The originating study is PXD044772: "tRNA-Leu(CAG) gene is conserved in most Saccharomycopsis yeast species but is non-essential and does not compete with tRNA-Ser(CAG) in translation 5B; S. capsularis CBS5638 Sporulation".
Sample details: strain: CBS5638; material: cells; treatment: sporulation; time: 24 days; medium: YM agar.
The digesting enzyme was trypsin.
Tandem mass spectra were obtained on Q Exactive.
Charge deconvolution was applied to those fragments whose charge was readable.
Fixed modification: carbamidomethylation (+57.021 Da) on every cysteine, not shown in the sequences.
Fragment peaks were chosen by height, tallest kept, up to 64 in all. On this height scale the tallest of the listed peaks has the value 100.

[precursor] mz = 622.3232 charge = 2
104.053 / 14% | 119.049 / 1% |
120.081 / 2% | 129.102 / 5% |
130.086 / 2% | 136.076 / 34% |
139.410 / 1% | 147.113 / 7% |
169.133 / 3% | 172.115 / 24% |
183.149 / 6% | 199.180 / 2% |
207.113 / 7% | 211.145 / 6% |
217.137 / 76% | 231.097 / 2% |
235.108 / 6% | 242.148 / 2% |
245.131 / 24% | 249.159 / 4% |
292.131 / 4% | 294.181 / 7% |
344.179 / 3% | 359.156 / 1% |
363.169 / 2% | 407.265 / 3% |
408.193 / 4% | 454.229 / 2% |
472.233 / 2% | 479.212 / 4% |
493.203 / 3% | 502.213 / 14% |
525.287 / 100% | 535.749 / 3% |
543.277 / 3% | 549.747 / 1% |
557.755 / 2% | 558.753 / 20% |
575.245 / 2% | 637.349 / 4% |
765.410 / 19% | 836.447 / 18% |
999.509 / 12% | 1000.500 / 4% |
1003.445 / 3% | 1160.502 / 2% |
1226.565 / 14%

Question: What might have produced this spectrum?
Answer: MLYAGATELFK, probability 0.99

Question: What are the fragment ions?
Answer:
y1 147.113
y2 294.181
y3 407.265
y5 637.349
y7 765.410
y8 836.447
y9 999.509
b2 245.131
b3 408.193
y1-H2O 129.102
y1-NH3 130.086
a2 217.137
internal YA-CO 207.113
internal TE 231.097
internal YA 235.108
internal TEL 344.179
internal GATE 359.156
immonium M 104.053
immonium F 120.081
immonium Y 136.076

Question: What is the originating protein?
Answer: Aim7 protein (DASC09_018210, A0AAV5QIJ4, Saccharomycopsis crataegensis), residues 103 to 113.

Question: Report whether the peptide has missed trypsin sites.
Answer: Missed cleavages: none.

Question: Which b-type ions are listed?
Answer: b2 and b3.

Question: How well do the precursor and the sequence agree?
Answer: The deviation from the calculated m/z of 622.3232 is 0.0 ppm.